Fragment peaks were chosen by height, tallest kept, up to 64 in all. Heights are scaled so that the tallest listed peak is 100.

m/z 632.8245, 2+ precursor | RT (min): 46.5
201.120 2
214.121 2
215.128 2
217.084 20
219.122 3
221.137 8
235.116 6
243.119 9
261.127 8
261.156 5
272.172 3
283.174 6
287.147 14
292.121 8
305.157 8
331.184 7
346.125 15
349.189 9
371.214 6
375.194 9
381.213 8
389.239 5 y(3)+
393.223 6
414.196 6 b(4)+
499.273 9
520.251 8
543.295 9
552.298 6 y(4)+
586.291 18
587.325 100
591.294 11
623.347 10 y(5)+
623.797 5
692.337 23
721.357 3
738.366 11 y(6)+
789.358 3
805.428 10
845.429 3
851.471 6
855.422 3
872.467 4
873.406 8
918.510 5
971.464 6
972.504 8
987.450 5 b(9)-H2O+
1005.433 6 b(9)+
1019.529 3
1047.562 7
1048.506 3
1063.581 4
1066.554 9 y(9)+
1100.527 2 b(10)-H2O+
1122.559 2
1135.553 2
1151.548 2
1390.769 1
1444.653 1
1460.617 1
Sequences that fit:
* TPSQLDAYELK | 0.90
Chemical formula: C56H89N13O20; Calculated monoisotopic mass: 1263.6347 Da; Mass error: -0.2 ppm; Bonds covered: 7 of 10; Neutral mass: 1263.634 Da

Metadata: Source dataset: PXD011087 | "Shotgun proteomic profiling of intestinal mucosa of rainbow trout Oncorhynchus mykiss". Species: Oncorhynchus mykiss. The sample: material: posterior intestinal mucosa; treatment: mock exposure (sterile tryptic soya broth); time: 3 days post exposure; extract: FASP tryptic digest. The peptides come from proteins digested with trypsin. The mass spectrometer used for acquisition was TripleTOF 5600.